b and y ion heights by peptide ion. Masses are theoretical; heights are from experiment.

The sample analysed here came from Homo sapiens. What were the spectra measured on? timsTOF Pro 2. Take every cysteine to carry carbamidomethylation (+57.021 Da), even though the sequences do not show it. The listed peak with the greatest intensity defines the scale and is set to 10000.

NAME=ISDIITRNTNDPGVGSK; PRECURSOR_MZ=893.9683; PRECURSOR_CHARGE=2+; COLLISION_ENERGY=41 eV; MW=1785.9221
• m/z = 291.166; intensity = 4941; id = y3
• m/z = 544.309; intensity = 10000; id = y6
• m/z = 643.366; intensity = 1163; id = b6
• m/z = 799.467; intensity = 2966; id = b7
• m/z = 913.510; intensity = 3140; id = b8
• m/z = 1243.628; intensity = 3662; id = b11
• m/z = 1245.618; intensity = 2441; id = y12
• m/z = 1358.702; intensity = 1511; id = y13

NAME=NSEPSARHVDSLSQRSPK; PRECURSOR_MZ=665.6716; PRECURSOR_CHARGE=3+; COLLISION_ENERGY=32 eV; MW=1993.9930
• m/z = 331.125; intensity = 3936; id = b3
• m/z = 408.240; intensity = 5322; id = y7 2+
• m/z = 440.207; intensity = 6572; id = b8 2+
• m/z = 451.756; intensity = 6436; id = y8 2+
• m/z = 547.255; intensity = 1991; id = b10 2+
• m/z = 558.804; intensity = 4490; id = y10 2+
• m/z = 615.357; intensity = 4722; id = y5
• m/z = 702.389; intensity = 4028; id = y6
• m/z = 705.384; intensity = 3936; id = y12 2+
• m/z = 784.419; intensity = 5371; id = y14 2+
• m/z = 815.473; intensity = 3796; id = y7
• m/z = 832.945; intensity = 10000; id = y15 2+
• m/z = 879.407; intensity = 3147; id = b8
• m/z = 897.466; intensity = 4121; id = y16 2+
• m/z = 902.505; intensity = 2825; id = y8
• m/z = 924.951; intensity = 3333; id = b17 2+
• m/z = 940.982; intensity = 5371; id = y17 2+
• m/z = 1017.532; intensity = 3193; id = y9
• m/z = 1093.502; intensity = 1111; id = b10

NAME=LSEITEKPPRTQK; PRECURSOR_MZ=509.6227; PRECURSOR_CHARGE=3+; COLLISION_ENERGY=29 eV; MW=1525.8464
• m/z = 330.166; intensity = 3523; id = b3
• m/z = 376.219; intensity = 1000; id = y3
• m/z = 427.764; intensity = 4912; id = y7 2+
• m/z = 492.285; intensity = 5654; id = y8 2+
• m/z = 498.274; intensity = 391; id = b9 2+
• m/z = 542.809; intensity = 3696; id = y9 2+
• m/z = 599.351; intensity = 5303; id = y10 2+
• m/z = 629.373; intensity = 2957; id = y5
• m/z = 663.872; intensity = 9043; id = y11 2+
• m/z = 707.388; intensity = 6045; id = y12 2+
• m/z = 726.426; intensity = 10000; id = y6
• m/z = 854.521; intensity = 2347; id = y7
• m/z = 983.563; intensity = 4739; id = y8
• m/z = 1084.611; intensity = 4348; id = y9

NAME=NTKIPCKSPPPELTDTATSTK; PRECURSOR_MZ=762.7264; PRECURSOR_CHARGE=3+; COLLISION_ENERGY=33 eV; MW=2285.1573
• m/z = 344.193; intensity = 7144; id = b3
• m/z = 457.277; intensity = 3572; id = b4
• m/z = 513.774; intensity = 7261; id = b9 2+
• m/z = 562.300; intensity = 10000; id = b10 2+
• m/z = 630.820; intensity = 3691; id = y12 2+
• m/z = 679.346; intensity = 7559; id = y13 2+
• m/z = 714.360; intensity = 2917; id = b6
• m/z = 824.400; intensity = 7021; id = y8
• m/z = 842.455; intensity = 4167; id = b7
• m/z = 866.925; intensity = 5713; id = y16 2+
• m/z = 915.451; intensity = 6846; id = y17 2+
• m/z = 929.487; intensity = 6606; id = b8
• m/z = 937.484; intensity = 5771; id = y9
• m/z = 971.993; intensity = 6431; id = y18 2+
• m/z = 1036.041; intensity = 9761; id = y19 2+
• m/z = 1066.526; intensity = 2856; id = y10
• m/z = 1260.632; intensity = 3809; id = y12
• m/z = 1357.685; intensity = 6963; id = y13

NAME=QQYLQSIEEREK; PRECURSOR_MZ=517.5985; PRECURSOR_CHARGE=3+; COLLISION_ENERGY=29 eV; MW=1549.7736
• m/z = 276.155; intensity = 2507; id = y2
• m/z = 420.188; intensity = 1682; id = b3
• m/z = 445.733; intensity = 10000; id = y7 2+
• m/z = 509.762; intensity = 3682; id = y8 2+
• m/z = 533.272; intensity = 2126; id = b4
• m/z = 561.299; intensity = 3301; id = y4
• m/z = 566.304; intensity = 4507; id = y9 2+
• m/z = 647.836; intensity = 3745; id = y10 2+
• m/z = 661.330; intensity = 3967; id = b5
• m/z = 690.342; intensity = 8350; id = y5
• m/z = 702.841; intensity = 2952; id = b11 2+
• m/z = 748.362; intensity = 1523; id = b6
• m/z = 803.426; intensity = 1460; id = y6
• m/z = 890.458; intensity = 6157; id = y7
• m/z = 1018.516; intensity = 2190; id = y8

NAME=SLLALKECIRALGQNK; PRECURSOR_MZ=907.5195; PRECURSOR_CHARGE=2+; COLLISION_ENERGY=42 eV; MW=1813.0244
• m/z = 385.245; intensity = 643; id = b4
• m/z = 559.320; intensity = 10000; id = y5
• m/z = 626.424; intensity = 2715; id = b6
• m/z = 630.357; intensity = 3000; id = y6
• m/z = 755.466; intensity = 3999; id = b7
• m/z = 786.458; intensity = 5571; id = y7
• m/z = 1188.615; intensity = 4072; id = y10
• m/z = 1316.710; intensity = 4714; id = y11
• m/z = 1368.803; intensity = 3713; id = b12

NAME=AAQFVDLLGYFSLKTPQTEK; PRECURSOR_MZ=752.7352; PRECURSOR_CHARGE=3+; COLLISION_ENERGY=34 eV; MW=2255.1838
• m/z = 271.140; intensity = 552; id = b3
• m/z = 377.203; intensity = 3430; id = y3
• m/z = 416.232; intensity = 3284; id = y7 2+
• m/z = 418.208; intensity = 3052; id = b4
• m/z = 517.277; intensity = 1948; id = b5
• m/z = 589.824; intensity = 4419; id = y10 2+
• m/z = 602.314; intensity = 2267; id = y5
• m/z = 632.304; intensity = 1366; id = b6
• m/z = 671.356; intensity = 2937; id = y11 2+
• m/z = 699.867; intensity = 7559; id = y12 2+
• m/z = 703.362; intensity = 2937; id = y6
• m/z = 745.388; intensity = 1976; id = b7
• m/z = 756.409; intensity = 4768; id = y13 2+
• m/z = 812.951; intensity = 2267; id = y14 2+
• m/z = 827.946; intensity = 3313; id = b15 2+
• m/z = 831.457; intensity = 2820; id = y7
• m/z = 870.464; intensity = 6104; id = y15 2+
• m/z = 876.472; intensity = 3518; id = b16 2+
• m/z = 915.493; intensity = 1366; id = b9
• m/z = 919.999; intensity = 10000; id = y16 2+
• m/z = 944.541; intensity = 2064; id = y8
• m/z = 993.533; intensity = 6655; id = y17 2+
• m/z = 1031.573; intensity = 581; id = y9
• m/z = 1057.562; intensity = 2151; id = y18 2+
• m/z = 1178.642; intensity = 3257; id = y10
• m/z = 1225.625; intensity = 698; id = b11
• m/z = 1312.657; intensity = 1802; id = b12
• m/z = 1341.705; intensity = 1860; id = y11
• m/z = 1398.726; intensity = 843; id = y12

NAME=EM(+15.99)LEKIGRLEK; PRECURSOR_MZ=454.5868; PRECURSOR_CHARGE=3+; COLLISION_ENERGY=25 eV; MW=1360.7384
• m/z = 422.274; intensity = 9692; id = y7 2+
• m/z = 487.260; intensity = 8018; id = b8 2+
• m/z = 616.855; intensity = 10000; id = y10 2+
• m/z = 715.446; intensity = 7861; id = y6
• m/z = 843.541; intensity = 8550; id = y7

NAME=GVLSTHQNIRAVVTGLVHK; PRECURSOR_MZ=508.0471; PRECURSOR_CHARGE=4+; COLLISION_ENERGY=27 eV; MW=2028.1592
• m/z = 270.181; intensity = 9785; id = b3
• m/z = 277.176; intensity = 1390; id = y5 2+
• m/z = 284.172; intensity = 6416; id = y2
• m/z = 383.240; intensity = 3904; id = y3
• m/z = 475.756; intensity = 5669; id = b9 2+
• m/z = 496.324; intensity = 4277; id = y4
• m/z = 553.346; intensity = 5562; id = y5
• m/z = 553.807; intensity = 4758; id = b10 2+
• m/z = 589.325; intensity = 7539; id = b11 2+
• m/z = 595.320; intensity = 6523; id = b6
• m/z = 638.860; intensity = 8716; id = b12 2+
• m/z = 653.901; intensity = 5938; id = y12 2+
• m/z = 654.393; intensity = 10000; id = y6
• m/z = 717.931; intensity = 5454; id = y13 2+
• m/z = 753.462; intensity = 6201; id = y7
• m/z = 767.428; intensity = 4170; id = b15 2+
• m/z = 823.970; intensity = 5562; id = b16 2+
• m/z = 880.500; intensity = 8394; id = y16 2+

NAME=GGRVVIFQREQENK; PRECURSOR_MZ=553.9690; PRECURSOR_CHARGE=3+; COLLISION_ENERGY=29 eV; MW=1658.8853
• m/z = 261.156; intensity = 7466; id = y2
• m/z = 429.253; intensity = 9199; id = b8 2+
• m/z = 466.233; intensity = 9268; id = y7 2+
• m/z = 469.288; intensity = 3601; id = b5
• m/z = 507.304; intensity = 7466; id = b9 2+
• m/z = 571.825; intensity = 5864; id = b10 2+
• m/z = 582.372; intensity = 3999; id = b6
• m/z = 596.309; intensity = 5068; id = y9 2+
• m/z = 635.854; intensity = 4866; id = b11 2+
• m/z = 647.299; intensity = 5933; id = y5
• m/z = 695.378; intensity = 3467; id = y11 2+
• m/z = 700.376; intensity = 8667; id = b12 2+
• m/z = 757.397; intensity = 10000; id = b13 2+
• m/z = 857.499; intensity = 4333; id = b8

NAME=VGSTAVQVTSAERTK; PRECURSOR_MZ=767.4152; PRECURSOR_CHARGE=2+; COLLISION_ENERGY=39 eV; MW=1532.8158
• m/z = 345.177; intensity = 5576; id = b4
• m/z = 515.282; intensity = 3701; id = b6
• m/z = 643.341; intensity = 3269; id = b7
• m/z = 691.373; intensity = 3076; id = y6
• m/z = 742.409; intensity = 2307; id = b8
• m/z = 792.421; intensity = 10000; id = y7
• m/z = 891.489; intensity = 3750; id = y8
• m/z = 1001.526; intensity = 2739; id = b11
• m/z = 1019.548; intensity = 2932; id = y9
• m/z = 1118.616; intensity = 1538; id = y10
• m/z = 1290.701; intensity = 1635; id = y12

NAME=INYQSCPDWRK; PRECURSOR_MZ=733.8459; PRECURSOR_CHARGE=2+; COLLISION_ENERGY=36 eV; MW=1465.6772
• m/z = 303.214; intensity = 8765; id = y2
• m/z = 489.293; intensity = 5493; id = y3
• m/z = 519.256; intensity = 4753; id = b4
• m/z = 701.373; intensity = 7593; id = y5
• m/z = 861.404; intensity = 5928; id = y6
• m/z = 948.436; intensity = 10000; id = y7
• m/z = 978.399; intensity = 3518; id = b8
• m/z = 1239.557; intensity = 3333; id = y9
• m/z = 1353.600; intensity = 3643; id = y10

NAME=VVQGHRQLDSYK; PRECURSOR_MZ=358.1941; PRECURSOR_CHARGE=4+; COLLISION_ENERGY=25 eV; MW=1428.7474
• m/z = 310.176; intensity = 5200; id = y2
• m/z = 397.208; intensity = 4971; id = y3
• m/z = 512.235; intensity = 3989; id = y4
• m/z = 523.773; intensity = 6475; id = y8 2+
• m/z = 552.283; intensity = 10000; id = y9 2+
• m/z = 616.313; intensity = 4451; id = y10 2+
• m/z = 625.319; intensity = 4509; id = y5
• m/z = 909.479; intensity = 3699; id = y7

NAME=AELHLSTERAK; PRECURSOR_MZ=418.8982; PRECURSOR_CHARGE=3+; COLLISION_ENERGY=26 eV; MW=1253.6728
• m/z = 346.190; intensity = 3423; id = y6 2+
• m/z = 374.251; intensity = 1744; id = y3
• m/z = 402.732; intensity = 6865; id = y7 2+
• m/z = 441.222; intensity = 2428; id = b8 2+
• m/z = 451.230; intensity = 1126; id = b4
• m/z = 471.262; intensity = 10000; id = y8 2+
• m/z = 503.294; intensity = 3267; id = y4
• m/z = 527.804; intensity = 2406; id = y9 2+
• m/z = 592.325; intensity = 3467; id = y10 2+
• m/z = 604.341; intensity = 1633; id = y5
• m/z = 691.373; intensity = 2869; id = y6
• m/z = 804.457; intensity = 5010; id = y7
• m/z = 941.516; intensity = 2715; id = y8